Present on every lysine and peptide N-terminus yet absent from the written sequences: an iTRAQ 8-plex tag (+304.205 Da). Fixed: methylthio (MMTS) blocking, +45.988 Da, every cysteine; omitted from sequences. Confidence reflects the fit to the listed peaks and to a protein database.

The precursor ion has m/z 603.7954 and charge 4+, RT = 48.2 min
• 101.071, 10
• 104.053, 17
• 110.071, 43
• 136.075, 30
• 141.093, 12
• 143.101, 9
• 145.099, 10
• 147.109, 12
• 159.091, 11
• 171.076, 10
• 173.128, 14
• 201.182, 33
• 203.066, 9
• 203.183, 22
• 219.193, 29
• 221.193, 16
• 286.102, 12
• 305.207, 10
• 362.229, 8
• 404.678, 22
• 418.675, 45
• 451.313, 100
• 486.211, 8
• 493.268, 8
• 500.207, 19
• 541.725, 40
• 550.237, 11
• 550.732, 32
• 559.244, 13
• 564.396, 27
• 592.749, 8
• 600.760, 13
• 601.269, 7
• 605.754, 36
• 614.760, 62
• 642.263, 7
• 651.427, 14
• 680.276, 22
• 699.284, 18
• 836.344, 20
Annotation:
451.313: y1 +K
564.396: y2 +L
651.427: y3 +S
362.229: b1 +G
493.268: b2 +M
642.263: b3 +C
699.284: b4 +G
836.344: b5 +H
418.675: b5 2+
500.207: b6 2+ +Y
550.732: b7 2+ +T
614.760: b8 2+ +Q
680.276: b9 2+ +M
541.725: b7-H2O 2+
605.754: b8-H2O 2+
203.066: int. SD
101.071: imm Q
104.053: imm M
110.071: imm H
136.075: imm Y
305.207: cleaved tag
Candidate peptides:
1. GMCGHYTQMVSDTSLK (0.99)
Modified residues: only the fixed ones | Calculated mass: 2411.1567 Da | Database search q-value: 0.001 | Protein: GLIPR1-like protein 1 (GLIPR1L1, A0A0V1FPM9)

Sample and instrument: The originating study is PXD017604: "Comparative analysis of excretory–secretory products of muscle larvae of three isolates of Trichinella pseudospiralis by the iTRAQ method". The biological source of the sample is Trichinella pseudospiralis. The peptides come from proteins digested with trypsin. Recorded on Q Exactive.